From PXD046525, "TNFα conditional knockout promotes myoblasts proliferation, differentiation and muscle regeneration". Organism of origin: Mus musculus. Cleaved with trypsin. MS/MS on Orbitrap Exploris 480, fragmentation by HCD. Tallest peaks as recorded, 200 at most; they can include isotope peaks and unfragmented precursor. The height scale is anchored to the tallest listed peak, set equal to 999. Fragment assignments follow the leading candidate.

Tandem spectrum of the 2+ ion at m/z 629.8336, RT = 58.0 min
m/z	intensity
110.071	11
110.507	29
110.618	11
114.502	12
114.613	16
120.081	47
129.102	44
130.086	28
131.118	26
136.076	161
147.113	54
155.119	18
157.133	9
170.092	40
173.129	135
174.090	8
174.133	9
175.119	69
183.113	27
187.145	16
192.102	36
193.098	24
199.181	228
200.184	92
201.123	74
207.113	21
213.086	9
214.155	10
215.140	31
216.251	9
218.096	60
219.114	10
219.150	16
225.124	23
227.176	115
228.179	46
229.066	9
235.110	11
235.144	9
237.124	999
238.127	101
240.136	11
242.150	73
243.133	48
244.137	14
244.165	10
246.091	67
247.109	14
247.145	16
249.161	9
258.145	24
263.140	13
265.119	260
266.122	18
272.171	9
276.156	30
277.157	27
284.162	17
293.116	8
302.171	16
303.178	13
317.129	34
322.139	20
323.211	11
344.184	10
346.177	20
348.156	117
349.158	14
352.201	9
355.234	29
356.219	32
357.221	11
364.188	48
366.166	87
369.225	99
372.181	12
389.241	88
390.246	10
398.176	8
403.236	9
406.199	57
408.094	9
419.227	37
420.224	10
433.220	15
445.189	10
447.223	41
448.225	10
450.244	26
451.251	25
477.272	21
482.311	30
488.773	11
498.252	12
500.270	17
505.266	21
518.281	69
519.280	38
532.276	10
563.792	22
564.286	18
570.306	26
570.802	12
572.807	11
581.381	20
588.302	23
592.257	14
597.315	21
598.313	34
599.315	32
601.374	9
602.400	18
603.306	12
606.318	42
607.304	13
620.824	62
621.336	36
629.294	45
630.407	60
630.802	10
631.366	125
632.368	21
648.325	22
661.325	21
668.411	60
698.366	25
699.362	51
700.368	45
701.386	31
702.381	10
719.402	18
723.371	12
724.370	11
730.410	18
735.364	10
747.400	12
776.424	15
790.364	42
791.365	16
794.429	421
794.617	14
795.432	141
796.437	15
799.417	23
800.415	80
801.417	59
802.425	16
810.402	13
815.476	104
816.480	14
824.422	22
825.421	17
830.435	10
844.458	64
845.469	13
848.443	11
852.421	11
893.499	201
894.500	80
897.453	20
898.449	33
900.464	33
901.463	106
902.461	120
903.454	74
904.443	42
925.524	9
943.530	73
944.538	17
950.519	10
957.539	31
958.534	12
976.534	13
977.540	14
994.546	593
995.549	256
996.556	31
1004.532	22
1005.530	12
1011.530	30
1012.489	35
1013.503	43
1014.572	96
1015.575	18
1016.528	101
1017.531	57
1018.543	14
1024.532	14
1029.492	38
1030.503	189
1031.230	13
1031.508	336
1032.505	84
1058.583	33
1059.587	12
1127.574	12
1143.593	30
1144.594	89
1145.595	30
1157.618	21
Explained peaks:
- 147.113: y1
- 276.156: y2
- 389.241: y3
- 518.281: y4
- 794.429: y6
- 893.499: y7
- 994.546: y8
- 1157.618: y9
- 265.119: b2
- 366.166: b3
- 129.102: y1-H2O
- 130.086: y1-NH3
- 258.145: y2-H2O
- 500.270: y4-H2O
- 776.424: y6-H2O
- 976.534: y8-H2O
- 488.773: y8-H2O(2+)
- 570.306: y9-H2O(2+)
- 247.109: b2-H2O
- 348.156: b3-H2O
- 447.223: b4-H2O
- 723.371: b6-H2O
- 852.421: b7-H2O
- 237.124: a2
- 620.824: prec-H2O(2+)
- 173.129: internal TV-CO
- 183.113: internal TV-H2O
- 201.123: internal TV
- 215.140: internal LE-CO
- 225.124: internal LE-H2O
- 235.144: internal VY-CO
- 243.133: internal LE
- 249.161: internal YL-CO
- 263.140: internal VY
- 277.157: internal YL
- 346.177: internal YTV-H2O
- 364.188: internal YTV
- 406.199: internal YLE
- 477.272: internal TVYL
- 505.266: internal VYLE
- 519.280: internal YLEL
- 136.076: imm(Y)
- 174.133: internal TV-CO iso1
- 238.127: a2 iso1
- 244.137: internal LE iso1
- 266.122: b2 iso1
- 349.158: b3-H2O iso1
- 390.246: y3 iso1
- 448.225: b4-H2O iso1
- 724.370: b6-H2O iso1
- 795.432: y6 iso1
- 796.437: y6 iso2
- 894.500: y7 iso1
- 977.540: y8-H2O iso1
- 995.549: y8 iso1
- 996.556: y8 iso2
Best match: TYTVYLELEK (prob. 99%)
Calculated mass: 1257.6493 Da | Measured neutral mass: 1257.653 Da | Stretches of unproven order: Y5-L6
Probably mixed in: ILETTTFFQR (2+), giving y1 175.119, b2 227.176, y2 303.178, b3 356.219, y3 450.244, y4 597.315, y5 698.366, y7 900.464